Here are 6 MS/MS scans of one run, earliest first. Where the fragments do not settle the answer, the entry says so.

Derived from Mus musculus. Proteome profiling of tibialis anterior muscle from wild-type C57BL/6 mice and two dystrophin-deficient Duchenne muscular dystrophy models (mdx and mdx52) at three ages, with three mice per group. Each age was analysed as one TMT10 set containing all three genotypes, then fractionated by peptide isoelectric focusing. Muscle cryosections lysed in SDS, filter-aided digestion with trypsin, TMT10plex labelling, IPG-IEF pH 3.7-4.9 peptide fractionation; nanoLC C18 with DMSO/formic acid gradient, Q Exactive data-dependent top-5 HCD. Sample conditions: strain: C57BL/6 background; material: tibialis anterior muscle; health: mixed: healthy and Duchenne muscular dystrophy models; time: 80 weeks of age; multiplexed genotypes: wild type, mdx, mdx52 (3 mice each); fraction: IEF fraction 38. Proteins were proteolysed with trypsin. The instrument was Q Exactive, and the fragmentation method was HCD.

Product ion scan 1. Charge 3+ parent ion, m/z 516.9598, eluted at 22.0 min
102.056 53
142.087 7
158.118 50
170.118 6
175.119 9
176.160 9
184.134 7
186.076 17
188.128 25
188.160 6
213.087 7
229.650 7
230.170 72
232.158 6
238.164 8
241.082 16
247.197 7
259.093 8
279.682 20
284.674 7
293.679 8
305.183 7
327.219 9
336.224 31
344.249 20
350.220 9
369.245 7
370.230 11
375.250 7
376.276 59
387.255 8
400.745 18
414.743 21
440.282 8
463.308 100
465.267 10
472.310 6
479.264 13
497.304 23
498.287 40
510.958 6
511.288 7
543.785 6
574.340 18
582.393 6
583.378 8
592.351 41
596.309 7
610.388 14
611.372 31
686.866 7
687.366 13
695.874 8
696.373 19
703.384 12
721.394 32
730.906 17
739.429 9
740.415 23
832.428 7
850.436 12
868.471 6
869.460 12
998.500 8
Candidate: [+229.1629]-EARHSFDTK[+229.1629], 0.15; [+229.1629]-ENILE[-18.0106]EFSK[+229.1629], 0.15; [+229.1629]-ENILE[-18.0106]FESK[+229.1629], 0.10; [+229.1629]-ENILEE[-18.0106]FSK[+229.1629], 0.10
Labelled peaks under the best match:
- 102.06: immonium E
- 230.17: intact tag
- 284.67: b3-H2O 2+
- 293.68: b3 2+
- 376.28: y1
- 479.26: b6 2+
- 510.96: precursor-H2O 3+
- 511.29: precursor-NH3 3+
- 574.34: y3-H2O
- 592.35: y3
- 739.43: y4

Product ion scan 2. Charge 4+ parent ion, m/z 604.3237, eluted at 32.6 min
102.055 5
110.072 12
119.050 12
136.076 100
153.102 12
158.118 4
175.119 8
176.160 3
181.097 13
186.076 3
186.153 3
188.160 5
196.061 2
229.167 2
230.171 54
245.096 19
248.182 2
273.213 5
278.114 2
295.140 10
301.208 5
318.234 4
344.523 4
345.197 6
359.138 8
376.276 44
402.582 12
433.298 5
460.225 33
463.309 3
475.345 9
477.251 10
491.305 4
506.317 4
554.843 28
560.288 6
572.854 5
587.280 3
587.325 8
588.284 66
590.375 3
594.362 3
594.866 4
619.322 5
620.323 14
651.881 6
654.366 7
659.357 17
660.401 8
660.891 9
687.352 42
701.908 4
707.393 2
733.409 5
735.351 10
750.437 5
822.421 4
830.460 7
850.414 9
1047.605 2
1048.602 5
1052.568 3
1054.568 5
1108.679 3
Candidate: [+229.1629]-DDQVYPM[+15.9949]NPPK[+229.1629]YDK[+229.1629] selected as M+1, 0.85; [+229.1629]-DDQVYP[+15.9949]MNPPK[+229.1629]YDK[+229.1629] selected as M+1, 0.10
Mods: a TMT 6/10/11-plex tag on the N-terminus, oxidation on M7, a TMT 6/10/11-plex tag on K11 and a TMT 6/10/11-plex tag on K14
Theoretical neutral mass: 2412.2604 Da
Cleavages seen: 11 of 13
Residues the ladder does not order: P6-N8
Labelled peaks under the best match:
- 136.08: immonium Y
- 230.17: intact tag
- 245.10: PM[+15.9949] internal
- 345.20: b1
- 359.14: PM[+15.9949]N internal
- 376.28: y1
- 402.58: y6 3+
- 460.23: b2
- 491.31: y2
- 506.32: y4 2+
- 554.84: y5 2+
- 560.29: a3
- 588.28: b3
- 594.36: y6-H2O 2+
- 594.87: y6-H2O 2+ isotope
- 651.88: y7-NH3 2+
- 654.37: y3
- 659.36: a4
- 687.35: b4
- 733.41: PK[+229.1629]YD internal
- 822.42: a5
- 830.46: PPK[+229.1629]YD internal
- 850.41: b5
- 1108.68: y5

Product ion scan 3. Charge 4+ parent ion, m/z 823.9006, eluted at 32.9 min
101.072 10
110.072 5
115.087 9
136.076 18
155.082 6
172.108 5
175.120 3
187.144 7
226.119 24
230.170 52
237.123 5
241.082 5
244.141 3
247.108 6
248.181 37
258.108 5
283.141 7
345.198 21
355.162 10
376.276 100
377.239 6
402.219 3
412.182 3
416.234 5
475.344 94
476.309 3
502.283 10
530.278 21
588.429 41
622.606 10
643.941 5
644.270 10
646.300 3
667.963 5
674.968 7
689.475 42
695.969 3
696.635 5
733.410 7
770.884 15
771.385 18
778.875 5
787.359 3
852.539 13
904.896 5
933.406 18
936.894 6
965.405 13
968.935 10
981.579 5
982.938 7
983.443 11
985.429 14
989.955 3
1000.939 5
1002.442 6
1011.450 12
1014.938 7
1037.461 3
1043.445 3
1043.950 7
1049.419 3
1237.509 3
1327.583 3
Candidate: [+229.1629]-DGQPC[+57.0215]M[+15.9949]DHDRQTGEGVGPQEYTLVK[+229.1629] selected as M+1, 0.95
Mods: a TMT 6/10/11-plex tag on the N-terminus, carbamidomethylation on C5, oxidation on M6 and a TMT 6/10/11-plex tag on K25
Theoretical neutral mass: 3290.5702 Da
Cleavages seen: 15 of 24
Residues the ladder does not order: P4-C5, M6-D7, H8-E14, P18-Q19
Labelled peaks:
- 101.07: immonium Q
- 110.07: immonium H
- 136.08: immonium Y
- 155.08: GP internal
- 226.12: QP internal
- 230.17: intact tag
- 258.11: QE internal
- 283.14: GQP internal
- 345.20: b1
- 355.16: PQE internal
- 376.28: y1
- 402.22: b2
- 412.18: GPQE internal
- 475.34: y2
- 502.28: a3
- 530.28: b3
- 588.43: y3
- 643.94: b15 3+
- 644.27: b15 3+ isotope
- 689.48: y4
- 695.97: b17 3+
- 787.36: b5
- 852.54: y5
- 936.89: b14 2+
- 965.41: b15 2+
- 981.58: y6
- 985.43: b7-CH4SO
- 1014.94: b16 2+
- 1043.45: b17 2+
- 1043.95: b17 2+ isotope
- 1049.42: b7
- 1237.51: b9-CH4SO

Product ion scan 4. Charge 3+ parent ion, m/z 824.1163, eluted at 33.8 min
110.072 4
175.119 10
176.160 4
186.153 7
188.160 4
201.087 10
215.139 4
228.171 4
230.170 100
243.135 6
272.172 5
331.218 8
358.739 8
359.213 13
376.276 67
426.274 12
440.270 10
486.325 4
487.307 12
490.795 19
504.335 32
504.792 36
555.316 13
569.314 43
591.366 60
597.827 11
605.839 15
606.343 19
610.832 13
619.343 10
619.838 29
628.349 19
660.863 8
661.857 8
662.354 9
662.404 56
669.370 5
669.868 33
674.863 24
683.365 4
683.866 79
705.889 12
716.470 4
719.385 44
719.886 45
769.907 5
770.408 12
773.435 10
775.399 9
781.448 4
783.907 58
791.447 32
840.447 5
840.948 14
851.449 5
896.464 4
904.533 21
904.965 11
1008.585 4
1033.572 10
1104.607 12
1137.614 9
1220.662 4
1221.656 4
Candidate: [+229.1629]-Q[+0.9840]K[+229.1629]YEETQAELEASQK[+229.1629], 0.99
Mods: a TMT 6/10/11-plex tag on the N-terminus, deamidation on Q1, a TMT 6/10/11-plex tag on K2 and a TMT 6/10/11-plex tag on K15
Theoretical neutral mass: 2469.3207 Da
Error: +2.6 ppm
Cleavages seen: 14 of 14
Residues the ladder does not order: none
Labelled peaks:
- 201.09: AE internal
- 215.14: EL-CO internal
- 230.17: intact tag
- 243.14: EL internal
- 331.22: a1
- 358.74: b2 2+
- 359.21: b1
- 376.28: y1
- 440.27: b3 2+
- 486.33: y2-H2O
- 487.31: y2-NH3
- 504.34: y2
- 504.79: b4 2+
- 569.31: b5 2+
- 591.37: y3
- 610.83: b6-H2O 2+
- 619.84: b6 2+
- 662.40: y4
- 674.86: b7-H2O 2+
- 683.87: b7 2+
- 716.47: b2
- 719.39: b8 2+
- 719.89: b8 2+ isotope
- 773.44: y5-H2O
- 775.40: b9-NH3 2+
- 783.91: b9 2+
- 791.45: y5
- 840.45: b10 2+
- 896.46: b11-NH3 2+
- 904.53: y6
- 904.97: b11 2+
- 1008.59: b4
- 1033.57: y7
- 1104.61: y8
- 1137.61: b5
- 1220.66: b6-H2O
- 1221.66: b6-H2O isotope

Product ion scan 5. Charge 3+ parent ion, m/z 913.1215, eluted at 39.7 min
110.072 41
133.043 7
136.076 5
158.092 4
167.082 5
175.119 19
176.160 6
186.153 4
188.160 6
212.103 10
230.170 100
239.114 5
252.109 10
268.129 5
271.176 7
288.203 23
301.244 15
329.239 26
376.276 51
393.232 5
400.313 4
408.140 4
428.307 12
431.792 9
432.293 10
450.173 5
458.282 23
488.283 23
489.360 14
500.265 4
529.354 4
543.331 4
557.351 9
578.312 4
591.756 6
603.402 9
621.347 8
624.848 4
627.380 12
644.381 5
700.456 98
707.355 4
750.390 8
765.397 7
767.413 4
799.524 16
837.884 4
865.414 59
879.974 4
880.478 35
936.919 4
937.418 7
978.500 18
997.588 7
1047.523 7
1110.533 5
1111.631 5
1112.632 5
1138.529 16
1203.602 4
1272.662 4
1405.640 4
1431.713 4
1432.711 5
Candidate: [+229.1629]-K[+100.0160]YEDIC[+57.0215]PSTHNM[+15.9949]DVPNIK[+229.1629] selected as M+2, 0.90
Mods: a TMT 6/10/11-plex tag on the N-terminus, succinylation on K1, carbamidomethylation on C6, oxidation on M12 and a TMT 6/10/11-plex tag on K18
Theoretical neutral mass: 2734.3348 Da
Cleavages seen: 12 of 17
Residues the ladder does not order: P7-N11, M12-D13
Labelled peaks:
- 110.07: immonium H
- 133.04: immonium C(cam)
- 136.08: immonium Y
- 212.10: PN internal
- 230.17: intact tag
- 239.11: TH internal
- 252.11: HN internal
- 376.28: y1
- 408.14: YED internal
- 458.28: b1
- 489.36: y2
- 603.40: y3
- 621.35: b2
- 700.46: y4
- 750.39: b3
- 799.52: y5
- 837.88: b11 2+
- 865.41: b4
- 978.50: b5
- 997.59: y7-CH4SO
- 1110.53: a6
- 1111.63: y8-CH4SO
- 1112.63: y8-CH4SO isotope
- 1138.53: b6
- 1405.64: b9-H2O

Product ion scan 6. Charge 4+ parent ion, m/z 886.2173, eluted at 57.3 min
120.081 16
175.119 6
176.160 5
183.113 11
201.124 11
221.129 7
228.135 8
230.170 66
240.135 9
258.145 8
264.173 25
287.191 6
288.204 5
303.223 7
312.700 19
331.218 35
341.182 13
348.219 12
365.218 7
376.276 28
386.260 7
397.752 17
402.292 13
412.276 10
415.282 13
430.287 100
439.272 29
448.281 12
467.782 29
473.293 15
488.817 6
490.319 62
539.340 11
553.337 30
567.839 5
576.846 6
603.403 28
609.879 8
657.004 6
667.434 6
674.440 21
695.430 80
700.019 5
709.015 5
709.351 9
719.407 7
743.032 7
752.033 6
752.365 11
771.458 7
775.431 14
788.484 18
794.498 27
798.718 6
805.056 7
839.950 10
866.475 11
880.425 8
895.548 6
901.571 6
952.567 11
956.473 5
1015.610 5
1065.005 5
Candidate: [+229.1629]-GTPLPVTPEM[+15.9949]ERVK[+100.0160]HN[+0.9840]QENISSVLYK[+229.1629], 0.15; [+229.1629]-GTPLPVTPEM[+15.9949]ERVK[+100.0160]HNQEN[+0.9840]ISSVLYK[+229.1629], 0.15
Labelled peaks under the best match:
- 230.17: intact tag
- 287.19: b1
- 376.28: y1
- 539.34: y2
- 567.84: y8-H2O 2+
- 576.85: y8 2+
- 667.43: a5
- 695.43: b5
- 794.50: b6
- 895.55: b7